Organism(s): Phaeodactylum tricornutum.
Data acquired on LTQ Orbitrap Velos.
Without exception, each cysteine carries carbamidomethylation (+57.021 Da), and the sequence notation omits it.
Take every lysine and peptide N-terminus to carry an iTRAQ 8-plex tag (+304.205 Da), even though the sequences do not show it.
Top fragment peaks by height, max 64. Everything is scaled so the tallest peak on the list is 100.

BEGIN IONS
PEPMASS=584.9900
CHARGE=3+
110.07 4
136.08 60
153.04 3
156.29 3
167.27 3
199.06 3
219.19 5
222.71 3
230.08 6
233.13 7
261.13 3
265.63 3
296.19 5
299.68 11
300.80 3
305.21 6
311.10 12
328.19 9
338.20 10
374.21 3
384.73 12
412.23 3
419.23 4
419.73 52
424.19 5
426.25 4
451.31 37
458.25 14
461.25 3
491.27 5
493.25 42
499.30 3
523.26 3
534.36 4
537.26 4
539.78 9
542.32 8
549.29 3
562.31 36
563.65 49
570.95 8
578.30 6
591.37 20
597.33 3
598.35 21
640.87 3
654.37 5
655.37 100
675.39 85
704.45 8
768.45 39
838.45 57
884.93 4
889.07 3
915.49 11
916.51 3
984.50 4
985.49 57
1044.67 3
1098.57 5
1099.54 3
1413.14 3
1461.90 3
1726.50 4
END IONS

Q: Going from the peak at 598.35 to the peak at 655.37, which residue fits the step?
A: Subtraction gives 57.02, which matches the residue mass of glycine (G) (57.02).

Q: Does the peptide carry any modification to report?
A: Yes, modified as follows: oxidation on M6 and oxidation on M9.

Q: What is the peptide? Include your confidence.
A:
- DAALYM[+15.9949]IGM[+15.9949]K (prob. 90%)

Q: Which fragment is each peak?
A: 136.08 -> immonium Y; 233.13 -> int. M[+15.9949]I-CO; 261.13 -> int. M[+15.9949]I; 296.19 -> y(3)-CH4SO^2; 299.68 -> y(2)^2; 305.21 -> cleaved tag; 311.10 -> int. YM[+15.9949]; 328.19 -> y(3)^2; 384.73 -> y(4)^2; 419.23 -> int. AALY; 424.19 -> int. LYM[+15.9949]; 426.25 -> y(5)-CH4SO^2; 451.31 -> y(1); 458.25 -> y(5)^2; 491.27 -> b(2); 537.26 -> int. LYM[+15.9949]I; 539.78 -> y(6)^2; 562.31 -> b(3); 563.65 -> precursor-CH4SO^3; 591.37 -> y(3)-CH4SO; 598.35 -> y(2); 655.37 -> y(3); 675.39 -> b(4); 704.45 -> y(4)-CH4SO; 768.45 -> y(4); 838.45 -> b(5); 915.49 -> y(5); 985.49 -> b(6); 1098.57 -> b(7)

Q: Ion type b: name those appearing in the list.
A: b2, b3, b4, b5, b6 and b7.